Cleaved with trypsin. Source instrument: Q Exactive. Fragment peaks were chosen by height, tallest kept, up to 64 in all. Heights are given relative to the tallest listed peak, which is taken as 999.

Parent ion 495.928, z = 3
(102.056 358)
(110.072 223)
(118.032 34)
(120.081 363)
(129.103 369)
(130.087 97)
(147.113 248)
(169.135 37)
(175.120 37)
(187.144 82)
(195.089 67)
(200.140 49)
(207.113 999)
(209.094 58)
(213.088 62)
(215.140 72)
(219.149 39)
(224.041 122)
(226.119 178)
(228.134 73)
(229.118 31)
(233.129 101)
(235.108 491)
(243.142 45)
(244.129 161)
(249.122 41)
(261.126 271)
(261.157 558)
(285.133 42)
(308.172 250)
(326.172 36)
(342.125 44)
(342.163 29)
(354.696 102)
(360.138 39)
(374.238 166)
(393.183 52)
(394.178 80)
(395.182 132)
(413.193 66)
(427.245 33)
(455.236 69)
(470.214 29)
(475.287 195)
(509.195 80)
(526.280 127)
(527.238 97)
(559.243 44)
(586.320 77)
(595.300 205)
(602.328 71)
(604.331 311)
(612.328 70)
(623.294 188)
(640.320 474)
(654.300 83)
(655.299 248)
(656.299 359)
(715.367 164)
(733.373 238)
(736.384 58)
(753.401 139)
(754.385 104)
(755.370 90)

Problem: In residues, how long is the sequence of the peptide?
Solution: The peptide is 13 residues long.

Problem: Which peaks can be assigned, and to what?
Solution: {"147.113": "y1 +K", "261.157": "y2 +N", "374.238": "y3 +L", "475.287": "y4 +T", "604.331": "y5 +E", "733.373": "y6 +E", "308.172": "b3 +IGH", "455.236": "b4 +F", "526.280": "b5 +A", "640.320": "b6 +N", "753.401": "b7 +I", "129.103": "y1-H2O", "130.087": "y1-NH3", "244.129": "y2-NH3", "586.320": "y5-H2O", "715.367": "y6-H2O", "623.294": "b6-NH3", "736.384": "b7-NH3", "427.245": "a4", "612.328": "a6", "187.144": "int. TL-CO", "195.089": "int. GH", "200.140": "int. NI-CO", "215.140": "int. TL", "228.134": "int. NI", "285.133": "int. HF", "360.138": "int. EET", "413.193": "int. GHFA", "470.214": "int. HFAN", "102.056": "imm(E)", "110.072": "imm(H)", "120.081": "imm(F)"}

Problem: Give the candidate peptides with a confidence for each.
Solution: IGHFANIEETLNK
How sure: very high, 99%

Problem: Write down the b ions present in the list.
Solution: b3, b4, b5, b6 and b7.